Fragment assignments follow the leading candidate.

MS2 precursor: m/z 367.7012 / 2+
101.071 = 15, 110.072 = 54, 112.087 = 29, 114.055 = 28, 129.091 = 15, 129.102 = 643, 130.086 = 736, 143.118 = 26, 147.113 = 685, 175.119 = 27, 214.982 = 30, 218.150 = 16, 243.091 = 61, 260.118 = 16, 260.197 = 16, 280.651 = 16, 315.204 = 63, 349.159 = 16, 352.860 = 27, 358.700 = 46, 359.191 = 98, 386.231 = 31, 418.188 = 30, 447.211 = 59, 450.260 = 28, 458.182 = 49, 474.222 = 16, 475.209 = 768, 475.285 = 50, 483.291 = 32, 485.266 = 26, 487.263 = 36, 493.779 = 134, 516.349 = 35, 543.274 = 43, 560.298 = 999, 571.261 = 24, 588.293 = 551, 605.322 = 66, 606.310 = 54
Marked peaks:
immonium R-NH3: 112.087
y(1)-H2O: 129.102
y(1)-NH3: 130.086
y(1): 147.113
b(2)-NH3: 243.091
b(2): 260.118
y(2): 260.197
parent-H2O++: 358.700
parent-NH3++: 359.191
b(4): 418.188
a(5): 447.211
b(5)-NH3: 458.182
b(5): 475.209
y(5): 475.285
a(6): 560.298
b(6)-NH3: 571.261
b(6): 588.293
Possible peptides: {"CRSAGIK": "90%"}
Mods: none; Theoretical neutral mass: 733.3905 Da; Precursor error: -3.6 ppm; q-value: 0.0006; Residues whose order the peaks leave open: C1-R2, S3-A4

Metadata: Taxonomy: Mus musculus. enzyme=trypsin. Mass spectrometer Q Exactive HF, fragmentation HCD.